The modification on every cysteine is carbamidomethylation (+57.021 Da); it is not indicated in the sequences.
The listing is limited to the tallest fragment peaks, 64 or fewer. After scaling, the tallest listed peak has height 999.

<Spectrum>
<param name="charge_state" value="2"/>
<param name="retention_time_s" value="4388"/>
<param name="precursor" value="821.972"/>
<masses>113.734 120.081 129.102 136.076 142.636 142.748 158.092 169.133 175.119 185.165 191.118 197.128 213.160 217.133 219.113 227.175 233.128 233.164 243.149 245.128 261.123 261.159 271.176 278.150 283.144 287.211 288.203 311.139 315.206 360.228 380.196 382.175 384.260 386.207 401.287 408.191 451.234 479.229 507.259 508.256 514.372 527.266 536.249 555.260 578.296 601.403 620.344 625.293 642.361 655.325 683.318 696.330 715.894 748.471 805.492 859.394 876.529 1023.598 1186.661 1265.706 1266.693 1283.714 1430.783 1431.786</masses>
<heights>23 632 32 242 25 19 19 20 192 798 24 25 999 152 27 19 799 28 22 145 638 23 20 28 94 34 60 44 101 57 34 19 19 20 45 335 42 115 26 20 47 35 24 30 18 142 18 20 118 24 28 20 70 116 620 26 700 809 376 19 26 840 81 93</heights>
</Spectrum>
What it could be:
- VLFPYFAGFSLLLR - confident
Mods: none | Calculated monoisotopic mass: 1641.9283 Da | Protein match: Fatty acid oxidation complex subunit alpha (fadB, B6EGU2) | Residues: 502-515 | Taxon: Aliivibrio salmonicida | Order not fixed by the main ion series: V1-L2
What each peak is: 213.160 b2 | 1283.714 y11 | 1023.598 y9 | 233.128 internal-PY-CO | 185.165 a2 | 876.529 y8 | 261.123 internal-PY | 120.081 imm(F) | 805.492 y7 | 1186.661 y10 | 408.191 internal-FPY | 136.076 imm(Y) | 175.119 y1 | 217.133 internal-FP-CO | 245.128 internal-FP | 601.403 y5 | 642.361 y11²⁺ | 748.471 y6 | 479.229 internal-PYFA | 283.144 internal-YF-CO | 1431.786 y12 13C | 1430.783 y12 | 715.894 y12²⁺ | 288.203 y2 | 360.228 b3 | 514.372 y4 | 401.287 y3 | 311.139 internal-YF | 555.260 internal-FPYF | 233.164 internal-LF-CO | 683.318 internal-PYFAGF | 219.113 internal-FA | 1266.693 y11-NH3 | 536.249 internal-PYFAG | 191.118 internal-FA-CO | 261.159 internal-LF | 271.176 y2-NH3 | 158.092 y1-NH3 | 382.175 internal-YFA | 227.175 internal-LL | 384.260 y3-NH3 | 1265.706 y11-H2O | 620.344 b5

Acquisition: Derived from Aliivibrio salmonicida LFI1238. Experimental condition: strain: LFI1238; medium: minimal medium with 1% beta-chitin as sole carbon source; time: mid-exponential phase. Proteins were cut into peptides with trypsin. Fragmentation was carried out by HCD, with Q Exactive as the instrument.